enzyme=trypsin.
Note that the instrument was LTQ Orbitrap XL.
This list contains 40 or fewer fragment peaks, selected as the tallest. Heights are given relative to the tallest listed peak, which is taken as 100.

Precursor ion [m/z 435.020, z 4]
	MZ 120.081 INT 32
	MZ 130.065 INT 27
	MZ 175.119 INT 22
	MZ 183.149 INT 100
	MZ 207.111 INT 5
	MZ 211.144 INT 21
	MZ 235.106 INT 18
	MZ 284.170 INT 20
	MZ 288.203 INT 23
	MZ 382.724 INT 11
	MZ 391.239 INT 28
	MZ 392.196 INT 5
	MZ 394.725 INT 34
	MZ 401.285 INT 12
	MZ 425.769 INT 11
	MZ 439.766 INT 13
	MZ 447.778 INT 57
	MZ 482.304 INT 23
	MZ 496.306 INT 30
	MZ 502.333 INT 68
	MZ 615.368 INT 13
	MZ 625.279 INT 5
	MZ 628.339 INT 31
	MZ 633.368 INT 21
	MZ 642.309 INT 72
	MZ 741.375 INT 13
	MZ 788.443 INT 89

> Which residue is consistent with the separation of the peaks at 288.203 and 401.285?
Here the gap is 113.082, a match for leucine or isoleucine (L/I) with its residue mass of 113.084.

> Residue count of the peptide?
The peptide has 15 residues.

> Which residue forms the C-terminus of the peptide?
R, arginine.

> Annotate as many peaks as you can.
{"y1": 175.119, "y2": 288.203, "b7-NH3++": 382.724, "b7++": 391.239, "y3": 401.285, "b8++": 447.778, "b9++": 496.306, "y4": 502.333, "y5-H2O": 615.368, "y5": 633.368}

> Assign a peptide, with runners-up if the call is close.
{"TRKPANLIPLMTLLR": 0.99}